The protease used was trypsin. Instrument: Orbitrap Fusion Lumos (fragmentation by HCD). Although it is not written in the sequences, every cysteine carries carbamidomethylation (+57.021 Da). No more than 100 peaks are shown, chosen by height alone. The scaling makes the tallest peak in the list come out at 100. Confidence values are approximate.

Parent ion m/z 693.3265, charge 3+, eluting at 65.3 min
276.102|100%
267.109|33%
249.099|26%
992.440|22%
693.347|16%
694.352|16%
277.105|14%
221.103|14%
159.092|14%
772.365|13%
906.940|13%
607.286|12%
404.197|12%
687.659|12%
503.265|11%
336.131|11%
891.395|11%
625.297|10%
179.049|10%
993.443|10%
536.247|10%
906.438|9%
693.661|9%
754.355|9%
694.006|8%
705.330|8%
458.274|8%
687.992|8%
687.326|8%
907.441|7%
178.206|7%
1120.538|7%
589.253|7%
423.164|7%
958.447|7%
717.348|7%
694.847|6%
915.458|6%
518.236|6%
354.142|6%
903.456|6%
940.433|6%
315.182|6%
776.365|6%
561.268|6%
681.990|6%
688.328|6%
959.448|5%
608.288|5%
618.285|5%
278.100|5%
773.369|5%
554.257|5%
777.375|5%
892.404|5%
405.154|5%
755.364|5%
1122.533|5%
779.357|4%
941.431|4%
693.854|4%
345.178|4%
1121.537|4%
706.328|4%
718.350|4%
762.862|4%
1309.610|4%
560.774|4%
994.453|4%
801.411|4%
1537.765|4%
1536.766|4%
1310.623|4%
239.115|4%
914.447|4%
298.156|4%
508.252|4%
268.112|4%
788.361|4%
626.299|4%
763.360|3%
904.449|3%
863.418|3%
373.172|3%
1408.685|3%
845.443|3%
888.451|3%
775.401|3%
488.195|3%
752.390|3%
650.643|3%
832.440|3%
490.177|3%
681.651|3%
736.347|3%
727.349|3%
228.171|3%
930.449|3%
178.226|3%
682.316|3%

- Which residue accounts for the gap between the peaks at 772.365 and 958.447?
  That is a gap of 186.082, so it matches tryptophan (W) (residue mass 186.079).

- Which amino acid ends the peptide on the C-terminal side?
  C, cysteine.

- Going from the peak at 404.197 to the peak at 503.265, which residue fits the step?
  The step is 99.068; valine (V) has residue mass 99.068 and matches it.

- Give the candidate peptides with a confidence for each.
    EHSSLAFWKTDASDVKPC - 99%

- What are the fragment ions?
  {"179.049": "y1 +C", "276.102": "y2 +P", "404.197": "y3 +K", "503.265": "y4 +V", "618.285": "y5 +D", "705.330": "y6 +S", "776.365": "y7 +A", "891.395": "y8 +D", "992.440": "y9 +T", "1120.538": "y10 +K", "560.774": "y10++", "727.349": "y12++ +FW", "762.862": "y13++ +A", "906.438": "y16++ +SSL", "267.109": "b2 +EH", "354.142": "b3 +S", "554.257": "b5 +SL", "625.297": "b6 +A", "772.365": "b7 +F", "958.447": "b8 +W", "687.326": "b12++", "788.361": "b14++ +SD", "249.099": "b2-H2O", "336.131": "b3-H2O", "423.164": "b4-H2O", "536.247": "b5-H2O", "607.286": "b6-H2O", "754.355": "b7-H2O", "940.433": "b8-H2O", "779.357": "b14-H2O++", "239.115": "a2", "930.449": "a8", "687.659": "precursor-NH3+++", "228.171": "internal-VK", "315.182": "internal-WK", "345.178": "internal-KTD", "373.172": "internal-ASDV", "159.092": "immonium W", "268.112": "b2 13C", "277.105": "y2 13C", "608.288": "b6-H2O 13C", "626.299": "b6 13C", "687.992": "precursor-NH3+++ 13C", "688.328": "precursor-NH3+++ 13C2", "706.328": "y6 13C", "755.364": "b7-H2O 13C", "763.360": "y13++ 13C", "773.369": "b7 13C", "777.375": "y7 13C", "892.404": "y8 13C", "906.940": "y16++ 13C", "907.441": "y16++ 13C2", "941.431": "b8-H2O 13C", "959.448": "b8 13C", "993.443": "y9 13C", "994.453": "y9 13C2", "1121.537": "y10 13C", "1122.533": "y10 13C2"}

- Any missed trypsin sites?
  1 missed, following K9.

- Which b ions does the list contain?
  b2, b3, b5, b6, b7, b8, b12 and b14.